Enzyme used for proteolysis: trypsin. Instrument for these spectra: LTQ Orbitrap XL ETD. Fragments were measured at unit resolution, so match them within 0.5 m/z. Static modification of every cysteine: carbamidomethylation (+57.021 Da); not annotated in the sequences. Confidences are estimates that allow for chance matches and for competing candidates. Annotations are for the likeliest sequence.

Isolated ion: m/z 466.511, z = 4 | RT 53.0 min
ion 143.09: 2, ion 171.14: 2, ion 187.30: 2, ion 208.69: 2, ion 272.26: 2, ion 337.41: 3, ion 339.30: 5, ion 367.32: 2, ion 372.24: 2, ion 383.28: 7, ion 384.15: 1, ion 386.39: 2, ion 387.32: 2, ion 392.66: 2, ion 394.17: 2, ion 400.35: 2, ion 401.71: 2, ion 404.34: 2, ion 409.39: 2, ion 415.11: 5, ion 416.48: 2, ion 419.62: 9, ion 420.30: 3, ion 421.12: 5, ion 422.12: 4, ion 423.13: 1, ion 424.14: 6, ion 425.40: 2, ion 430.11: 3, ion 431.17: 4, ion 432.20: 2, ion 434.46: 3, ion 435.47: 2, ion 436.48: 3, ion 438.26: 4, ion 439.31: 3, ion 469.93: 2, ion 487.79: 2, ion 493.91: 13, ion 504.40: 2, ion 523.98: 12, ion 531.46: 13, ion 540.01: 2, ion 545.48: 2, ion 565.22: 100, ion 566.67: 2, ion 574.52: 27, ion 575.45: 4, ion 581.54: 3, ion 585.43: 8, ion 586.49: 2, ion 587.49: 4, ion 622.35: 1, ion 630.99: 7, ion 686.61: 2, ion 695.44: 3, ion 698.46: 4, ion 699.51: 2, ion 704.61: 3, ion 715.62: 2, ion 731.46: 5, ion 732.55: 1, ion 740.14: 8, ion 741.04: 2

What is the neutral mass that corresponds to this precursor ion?
The value is 1862.015 Da, the product of (m/z − 1.00728) and 4.

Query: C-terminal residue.
That is arginine (R).

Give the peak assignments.
523.98,y8++
574.52,y9++ +T
630.99,y10++ +L
704.61,y11++ +F
740.14,y12++ +A
493.91,y12+++
565.22,y14+++ +TI
438.26,b5-H2O
585.43,b6-H2O
698.46,b7-H2O
531.46,b10++ or y13+++
586.49,b6-H2O M+1
699.51,b7-H2O M+1

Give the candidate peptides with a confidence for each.
GLTIAFLTDEEKEIKR (prob. 99%)